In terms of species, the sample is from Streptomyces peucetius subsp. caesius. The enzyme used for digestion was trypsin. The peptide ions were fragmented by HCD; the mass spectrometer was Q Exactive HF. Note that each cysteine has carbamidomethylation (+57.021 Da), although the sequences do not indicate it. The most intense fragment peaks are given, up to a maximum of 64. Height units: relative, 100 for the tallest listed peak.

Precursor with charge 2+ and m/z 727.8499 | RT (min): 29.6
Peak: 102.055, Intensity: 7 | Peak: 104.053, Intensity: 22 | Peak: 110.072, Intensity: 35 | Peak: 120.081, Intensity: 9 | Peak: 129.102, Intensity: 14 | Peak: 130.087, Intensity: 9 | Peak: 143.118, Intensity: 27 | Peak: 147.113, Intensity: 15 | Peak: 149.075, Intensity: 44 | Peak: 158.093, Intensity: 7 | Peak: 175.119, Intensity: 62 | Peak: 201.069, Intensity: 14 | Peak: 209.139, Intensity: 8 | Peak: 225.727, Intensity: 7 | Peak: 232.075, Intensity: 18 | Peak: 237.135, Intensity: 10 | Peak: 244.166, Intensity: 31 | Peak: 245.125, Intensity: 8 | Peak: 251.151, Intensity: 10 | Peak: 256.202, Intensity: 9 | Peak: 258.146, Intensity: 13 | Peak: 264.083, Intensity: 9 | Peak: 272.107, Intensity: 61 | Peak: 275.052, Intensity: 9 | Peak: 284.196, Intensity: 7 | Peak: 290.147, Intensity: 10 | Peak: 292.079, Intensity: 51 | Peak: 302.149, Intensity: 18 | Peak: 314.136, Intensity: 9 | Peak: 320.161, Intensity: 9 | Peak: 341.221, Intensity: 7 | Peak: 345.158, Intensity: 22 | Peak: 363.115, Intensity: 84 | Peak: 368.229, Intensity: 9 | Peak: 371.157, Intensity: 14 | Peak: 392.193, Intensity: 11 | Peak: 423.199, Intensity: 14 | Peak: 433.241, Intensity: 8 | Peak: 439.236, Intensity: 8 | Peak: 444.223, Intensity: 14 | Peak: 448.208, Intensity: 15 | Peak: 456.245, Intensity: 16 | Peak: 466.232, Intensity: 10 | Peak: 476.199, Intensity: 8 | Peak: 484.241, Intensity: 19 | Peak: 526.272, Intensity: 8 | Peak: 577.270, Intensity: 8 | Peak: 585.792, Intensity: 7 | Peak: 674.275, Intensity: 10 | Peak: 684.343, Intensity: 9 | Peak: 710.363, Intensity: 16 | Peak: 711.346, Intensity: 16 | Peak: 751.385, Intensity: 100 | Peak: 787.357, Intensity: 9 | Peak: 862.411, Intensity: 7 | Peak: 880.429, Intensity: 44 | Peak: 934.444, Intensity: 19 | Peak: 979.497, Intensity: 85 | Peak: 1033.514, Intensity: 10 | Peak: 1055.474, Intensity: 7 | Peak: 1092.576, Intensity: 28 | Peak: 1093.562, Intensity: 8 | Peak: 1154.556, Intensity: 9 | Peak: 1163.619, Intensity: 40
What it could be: {"MCAIVEPQHVDR": "firm"}
Modified residues: only the fixed ones
Error: +3.2 ppm
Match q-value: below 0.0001
Measured neutral mass: 1453.685 Da
Order not fixed by the main ion series: M1-C2, P7-Q8, H9-V10
Fragment ions: 102.06 Imm-E | 104.05 Imm-M | 110.07 Imm-H | 158.09 y1-NH3 | 175.12 y1 | 209.14 internal HV-CO | 232.08 internal CA | 237.14 internal HV | 264.08 a2 | 284.20 internal AIV | 290.15 y2 | 292.08 b2 | 345.16 internal CAI | 363.12 b3 | 448.21 a4 | 476.20 b4 | 526.27 y4 | 577.27 internal PQHVD | 751.39 y6 | 862.41 y7-H2O | 880.43 y7 | 979.50 y8 | 1092.58 y9 | 1163.62 y10